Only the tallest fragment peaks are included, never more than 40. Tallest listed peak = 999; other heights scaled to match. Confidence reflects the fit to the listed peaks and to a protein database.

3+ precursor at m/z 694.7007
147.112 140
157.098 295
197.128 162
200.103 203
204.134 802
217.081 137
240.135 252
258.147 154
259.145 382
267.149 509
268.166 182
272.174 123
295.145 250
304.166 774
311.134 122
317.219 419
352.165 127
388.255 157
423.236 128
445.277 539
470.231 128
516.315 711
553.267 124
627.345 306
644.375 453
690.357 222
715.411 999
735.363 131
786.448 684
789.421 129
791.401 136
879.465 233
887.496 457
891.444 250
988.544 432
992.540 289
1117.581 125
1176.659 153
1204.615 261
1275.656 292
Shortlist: {"GVFFGSIVASETTAAQAGAIGK": 0.99}
PTMs: none; Formula: C93H148N24O30; Calculated monoisotopic mass: 2081.0793 Da; Error: +0.5 ppm; Bonds covered: 16 of 21; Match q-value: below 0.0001; Protein: Phosphoenolpyruvate carboxykinase [GTP] (pckG, Q0RCJ7); Location: 437-458; Taxon: Frankia alni; Measured neutral mass: 2081.080 Da
Labelled peaks: 147.112 = y1, 157.098 = b2, 200.103 = AQ internal, 204.134 = y2, 217.081 = SE internal, 240.135 = GSI-H2O internal, 258.147 = GSI internal, 267.149 = FF-CO internal, 295.145 = FF internal, 304.166 = b3, 317.219 = y3, 352.165 = FFG internal, 388.255 = y4, 445.277 = y5, 516.315 = y6, 627.345 = y7-NH3, 644.375 = y7, 690.357 = b7-H2O, 715.411 = y8, 786.448 = y9, 887.496 = y10, 988.544 = y11, 1117.581 = y12, 1204.615 = y13, 1275.656 = y14

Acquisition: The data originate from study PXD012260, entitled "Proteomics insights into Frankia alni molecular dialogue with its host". Organism: Frankia alni ACN14a. Sample details: strain: ACN14a. Proteins were proteolysed with trypsin. MS/MS acquired on Q Exactive.